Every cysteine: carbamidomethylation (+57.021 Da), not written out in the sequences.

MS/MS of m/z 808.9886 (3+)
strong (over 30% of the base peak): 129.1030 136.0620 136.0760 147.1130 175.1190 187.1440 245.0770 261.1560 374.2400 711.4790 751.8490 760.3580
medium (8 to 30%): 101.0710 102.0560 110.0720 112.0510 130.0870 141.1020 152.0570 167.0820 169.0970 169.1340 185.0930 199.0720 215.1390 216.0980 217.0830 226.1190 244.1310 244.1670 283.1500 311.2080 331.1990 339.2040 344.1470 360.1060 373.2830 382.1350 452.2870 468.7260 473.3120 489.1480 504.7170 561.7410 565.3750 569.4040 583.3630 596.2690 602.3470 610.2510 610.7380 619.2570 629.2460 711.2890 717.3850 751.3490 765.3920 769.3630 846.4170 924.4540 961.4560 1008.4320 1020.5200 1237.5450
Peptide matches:
  TLDHEDVT[Phospho]DNDEDEDEVLNK (high)
Mods: phosphorylation on T8
Monoisotopic mass: 2423.9490 Da
Matched intensity: 39%
Backbone bonds with an ion: 12 of 19
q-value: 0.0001
Source protein: XRCC4 coiled-coil domain-containing protein (NCU01581, Q1K4W5)
Stretches of unproven order: T1-L2, D3-E5, V7-N10, D11-E12
Fragment matches: imm E 102.0560 | imm H 110.0720 | y1-H2O 129.1030 | y1-NH3 130.0870 | y1 147.1130 | a2 187.1440 | b2 215.1390 | y2-NH3 244.1310 | y2 261.1560 | internal EDV 344.1470 | internal DED 360.1060 | y3 374.2400 | internal DHE 382.1350 | y4 473.3120 | internal DEDE 489.1480 | b9-H3PO4^2 504.7170 | b10-H3PO4^2 561.7410 | b5 596.2690 | y5 602.3470 | b10^2 610.7380 | b11-H3PO4^2 619.2570 | b6 711.2890 | y6 717.3850 | y7 846.4170 | y8 961.4560 | b9-H3PO4 1008.4320

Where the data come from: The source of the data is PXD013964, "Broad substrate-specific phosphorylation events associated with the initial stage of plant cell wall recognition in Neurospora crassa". This sample is of Neurospora crassa origin. Sample details: strain: FGSC 2489; genotype: wild type; medium: Vogel's salts, pre-grown on 2% sucrose; treatment: cellobiose; dose: 0.5%; time: 2 minute; extract: IMAC phosphopeptide enrichment. Enzyme used for proteolysis: trypsin. Measured on Q Exactive.